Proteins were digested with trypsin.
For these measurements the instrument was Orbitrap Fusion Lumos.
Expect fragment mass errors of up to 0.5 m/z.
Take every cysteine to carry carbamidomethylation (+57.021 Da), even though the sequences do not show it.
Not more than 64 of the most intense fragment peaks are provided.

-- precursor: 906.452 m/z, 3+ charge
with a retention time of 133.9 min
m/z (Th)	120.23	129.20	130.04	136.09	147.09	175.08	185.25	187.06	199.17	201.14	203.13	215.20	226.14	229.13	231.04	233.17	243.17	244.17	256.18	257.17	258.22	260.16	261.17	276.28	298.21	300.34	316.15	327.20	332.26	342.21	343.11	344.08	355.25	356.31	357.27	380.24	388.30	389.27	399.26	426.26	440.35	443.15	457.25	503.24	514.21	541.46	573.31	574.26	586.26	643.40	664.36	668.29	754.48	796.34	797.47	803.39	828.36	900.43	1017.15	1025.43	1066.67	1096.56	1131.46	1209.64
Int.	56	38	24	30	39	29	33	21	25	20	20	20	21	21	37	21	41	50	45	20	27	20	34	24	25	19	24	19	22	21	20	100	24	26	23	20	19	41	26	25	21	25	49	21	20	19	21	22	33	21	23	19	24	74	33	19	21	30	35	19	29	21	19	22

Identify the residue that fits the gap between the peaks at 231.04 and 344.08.
The gap is 113.04, which matches leucine or isoleucine (L/I), residue mass 113.08.

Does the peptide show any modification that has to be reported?
No, none to report.

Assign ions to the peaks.
mz,ion
147.09,y1
276.28,y2
389.27,y3
796.34,y6
1025.43,y8
1209.64,y10
1017.15,y17^2+
1066.67,y18^2+
1131.46,y19^2+
231.04,b2
344.08,b3
457.25,b4
586.26,b5
203.13,a2
316.15,a3
900.43,p-18^3+
120.23,imm F
136.09,imm Y
797.47,y6 13C

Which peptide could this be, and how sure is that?
DDLLEVAMELEHIALNDPYFIEK
Match confidence: confident, 99%

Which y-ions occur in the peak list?
y1, y2, y3, y6, y8, y10, y17, y18 and y19.